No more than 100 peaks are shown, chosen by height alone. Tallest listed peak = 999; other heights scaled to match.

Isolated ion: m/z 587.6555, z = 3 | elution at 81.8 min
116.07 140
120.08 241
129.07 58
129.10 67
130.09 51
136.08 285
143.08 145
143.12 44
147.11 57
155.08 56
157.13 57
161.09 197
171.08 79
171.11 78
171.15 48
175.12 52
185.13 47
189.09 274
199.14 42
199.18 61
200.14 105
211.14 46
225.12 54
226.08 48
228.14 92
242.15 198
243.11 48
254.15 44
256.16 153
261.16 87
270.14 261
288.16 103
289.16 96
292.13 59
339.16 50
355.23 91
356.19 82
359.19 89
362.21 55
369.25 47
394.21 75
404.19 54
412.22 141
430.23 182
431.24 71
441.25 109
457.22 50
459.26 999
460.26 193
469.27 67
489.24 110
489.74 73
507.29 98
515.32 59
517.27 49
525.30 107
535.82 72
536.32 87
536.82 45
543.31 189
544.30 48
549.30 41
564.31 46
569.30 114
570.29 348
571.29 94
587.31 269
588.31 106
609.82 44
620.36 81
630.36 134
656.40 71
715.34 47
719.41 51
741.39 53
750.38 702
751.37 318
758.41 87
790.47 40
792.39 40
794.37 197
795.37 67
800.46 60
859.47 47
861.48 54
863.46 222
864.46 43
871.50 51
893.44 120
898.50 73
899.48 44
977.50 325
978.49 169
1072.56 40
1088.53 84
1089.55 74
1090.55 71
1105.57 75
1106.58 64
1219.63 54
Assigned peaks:
147.11,y1 +K
261.16,y3 +GG
362.21,y4 +T
459.26,y5 +P
750.38,y7 +YQ
863.46,y8 +L
977.50,y9 +N
1105.57,y10 +Q
609.82,y11²⁺ +L
189.09,b2 +ST
288.16,b3 +V
359.19,b4 +A
430.23,b5 +A
543.31,b6 +L
656.40,b7 +L
898.50,b9 +QN
129.10,y1-H2O
130.09,y1-NH3
441.25,y5-H2O
569.30,y6-H2O
570.29,y6-NH3
1088.53,y10-NH3
171.08,b2-H2O
270.14,b3-H2O
412.22,b5-H2O
525.30,b6-H2O
161.09,a2
515.32,a6
143.08,int(AA)
143.12,int(VA-CO)
157.13,int(AL-CO)
171.11,int(VA)
185.13,int(AL)
200.14,int(NL-CO)
228.14,int(NL)
242.15,int(LQ)
243.11,int(QN)
256.16,int(AAL)
292.13,int(YQ)
355.23,int(LLQ)
356.19,int(LQN)
369.25,int(AALL)
469.27,int(LLQN)
136.08,immonium Y
431.24,b5 M+1
460.26,y5 M+1
751.37,y7 M+1
864.46,y8 M+1
1106.58,y10 M+1
Proposed peptide: STVAALLQNLYQPTGGK
P(correct): 99%
Elemental formula: C78H129N21O25 | Precursor mass error: -1.2 ppm | Intensity explained: 65% | Bonds covered: 13 of 16 | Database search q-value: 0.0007 | Measured neutral mass: 1759.945 Da | Residues the ladder does not order: S1-T2, Y11-Q12

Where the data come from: Source species: Rattus norvegicus. Sample conditions: material: decellularized polycaprolactone fiber reinforced biotube. The digesting enzyme was trypsin. Data were collected with HCD fragmentation on Orbitrap Fusion.